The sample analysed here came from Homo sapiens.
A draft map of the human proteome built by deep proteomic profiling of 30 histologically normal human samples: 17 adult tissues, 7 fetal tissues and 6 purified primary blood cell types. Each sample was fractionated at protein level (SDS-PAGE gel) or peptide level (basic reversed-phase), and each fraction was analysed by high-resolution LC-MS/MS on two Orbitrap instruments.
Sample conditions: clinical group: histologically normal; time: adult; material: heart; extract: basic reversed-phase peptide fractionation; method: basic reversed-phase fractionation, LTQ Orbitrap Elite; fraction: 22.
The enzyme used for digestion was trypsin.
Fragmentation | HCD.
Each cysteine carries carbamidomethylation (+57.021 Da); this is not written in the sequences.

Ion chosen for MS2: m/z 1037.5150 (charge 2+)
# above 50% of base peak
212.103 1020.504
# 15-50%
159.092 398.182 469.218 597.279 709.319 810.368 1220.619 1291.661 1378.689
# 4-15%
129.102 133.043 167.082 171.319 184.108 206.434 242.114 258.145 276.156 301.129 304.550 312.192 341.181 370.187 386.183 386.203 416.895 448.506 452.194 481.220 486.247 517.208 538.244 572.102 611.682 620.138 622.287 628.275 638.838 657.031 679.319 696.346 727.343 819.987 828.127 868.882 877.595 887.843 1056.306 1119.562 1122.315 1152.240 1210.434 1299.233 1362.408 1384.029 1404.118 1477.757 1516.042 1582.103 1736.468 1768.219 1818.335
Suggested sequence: PNWAQVSATVPITSCSVEK (confident)
Formula: C90H144N24O30S
Precursor mass error: -2.2 ppm
Bonds covered: 13 of 18
Organism: Homo sapiens
What each peak is: {"y1-H2O": 129.102, "C(cam) immonium": 133.043, "W immonium": 159.092, "a2": 184.108, "b2": 212.103, "y2-H2O": 258.145, "y2": 276.156, "internal-NW": 301.129, "internal-PIT": 312.192, "a3": 370.187, "internal-WAQ": 386.183, "internal-AQVS": 386.203, "b3": 398.182, "b4-NH3": 452.194, "b4": 469.218, "b5": 597.279, "y5": 622.287, "b6-NH3": 679.319, "b6": 696.346, "y6": 709.319, "y7": 810.368, "y9": 1020.504, "y10": 1119.562, "y11": 1220.619, "y12": 1291.661, "y13": 1378.689, "y14": 1477.757}